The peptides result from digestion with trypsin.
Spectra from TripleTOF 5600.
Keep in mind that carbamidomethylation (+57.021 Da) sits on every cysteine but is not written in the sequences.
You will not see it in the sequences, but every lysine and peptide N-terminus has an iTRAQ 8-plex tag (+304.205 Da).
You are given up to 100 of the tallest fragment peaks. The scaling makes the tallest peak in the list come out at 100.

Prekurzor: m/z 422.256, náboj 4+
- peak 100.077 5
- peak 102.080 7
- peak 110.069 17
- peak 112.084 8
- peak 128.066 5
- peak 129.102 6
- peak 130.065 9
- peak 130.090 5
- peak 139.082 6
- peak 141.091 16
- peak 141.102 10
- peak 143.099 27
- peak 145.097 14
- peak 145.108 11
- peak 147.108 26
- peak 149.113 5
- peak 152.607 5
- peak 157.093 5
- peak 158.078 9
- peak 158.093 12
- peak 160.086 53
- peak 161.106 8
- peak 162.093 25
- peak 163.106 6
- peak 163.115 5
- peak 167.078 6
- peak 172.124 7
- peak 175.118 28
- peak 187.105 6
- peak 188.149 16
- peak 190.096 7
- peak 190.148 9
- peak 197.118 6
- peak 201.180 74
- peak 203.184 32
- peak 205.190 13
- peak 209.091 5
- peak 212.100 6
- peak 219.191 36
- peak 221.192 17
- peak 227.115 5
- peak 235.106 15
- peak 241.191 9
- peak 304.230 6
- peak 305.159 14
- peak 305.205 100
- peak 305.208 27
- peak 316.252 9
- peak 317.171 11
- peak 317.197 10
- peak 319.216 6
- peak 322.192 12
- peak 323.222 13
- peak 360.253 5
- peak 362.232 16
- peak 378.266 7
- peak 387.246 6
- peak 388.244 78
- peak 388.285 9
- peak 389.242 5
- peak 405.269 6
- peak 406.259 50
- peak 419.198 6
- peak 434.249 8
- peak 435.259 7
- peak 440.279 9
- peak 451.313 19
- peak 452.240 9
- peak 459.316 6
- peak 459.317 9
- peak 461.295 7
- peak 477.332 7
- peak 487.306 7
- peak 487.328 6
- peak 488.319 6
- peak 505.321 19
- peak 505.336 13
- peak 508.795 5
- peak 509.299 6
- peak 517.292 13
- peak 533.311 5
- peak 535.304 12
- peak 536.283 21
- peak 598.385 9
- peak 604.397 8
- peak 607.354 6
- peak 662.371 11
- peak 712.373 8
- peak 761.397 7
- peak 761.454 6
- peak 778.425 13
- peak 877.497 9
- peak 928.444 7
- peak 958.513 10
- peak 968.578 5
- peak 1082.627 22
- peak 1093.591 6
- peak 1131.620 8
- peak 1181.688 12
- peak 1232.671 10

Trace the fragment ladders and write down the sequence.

The 4+ precursor ion, m/z 422.256, has neutral mass 1684.995 Da.

Take water plus a proton (19.018) as the start and read the y series from the C-terminus:
y1 175.118: +156.100 = R
y2 322.192: +147.074 = F
y4 536.283: +214.091 = a mass that would fit D + V
y5 968.578: +432.295 = K(+304.21)
y6 1082.627: +114.049 = N
y7 1181.688: +99.061 = V
Mass difference, last y ion to MH+: 504.31 = a mass that would fit L/I + S, or T + V, after taking off the terminal +304.21

Starting from a proton (1.007), the b series reads from the N-terminus:
b1 406.259: +405.252 = T with the terminal +304.21
b2 505.336: +99.077 = V
b3 604.397: +99.061 = V

These singly charged ions give only part of the sequence: TVVNK[214.091 Da]FR.

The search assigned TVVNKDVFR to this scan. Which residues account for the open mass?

- DV: calculated 214.095, observed 214.091
The whole peptide comes to 1685.009 Da, against 1684.995 measured.

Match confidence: 99%
Peak annotations: y1-NH3 at 158.093, y1 at 175.118, y2-NH3 at 305.159, y2 at 322.192, a1 at 378.266, b1 at 406.259, a2 at 477.332, b2 at 505.336, y6-NH3++ at 533.311, y4 at 536.283, b3 at 604.397, y5 at 968.578, y6 at 1082.627, y7 at 1181.688